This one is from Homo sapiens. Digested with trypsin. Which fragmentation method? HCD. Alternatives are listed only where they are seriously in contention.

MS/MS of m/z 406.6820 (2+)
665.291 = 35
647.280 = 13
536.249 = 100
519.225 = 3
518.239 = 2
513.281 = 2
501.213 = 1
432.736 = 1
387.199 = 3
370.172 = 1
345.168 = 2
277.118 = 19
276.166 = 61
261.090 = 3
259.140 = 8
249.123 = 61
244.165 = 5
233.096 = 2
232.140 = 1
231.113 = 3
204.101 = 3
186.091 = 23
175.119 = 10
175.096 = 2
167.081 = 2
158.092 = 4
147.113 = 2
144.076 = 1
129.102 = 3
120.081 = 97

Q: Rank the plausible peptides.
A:
- FEMETR, 95%

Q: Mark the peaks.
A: 536.249 (y4), 120.081 (imm F), 276.166 (y2), 249.123 (a2), 665.291 (y5), 277.118 (b2), 647.280 (y5-H2O), 175.119 (y1), 259.140 (y2-NH3), 158.092 (y1-NH3), 387.199 (y3-H2O), 261.090 (int(EM)), 519.225 (y4-NH3), 518.239 (y4-H2O), 233.096 (int(EM-CO))

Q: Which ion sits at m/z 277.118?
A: Identity of m/z 277.118: b2 - the first 2 residues (FE), charge 1+.

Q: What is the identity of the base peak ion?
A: The ion y4 gives the peak at m/z 536.249; it corresponds to the last 4 residues (METR), charge 1+.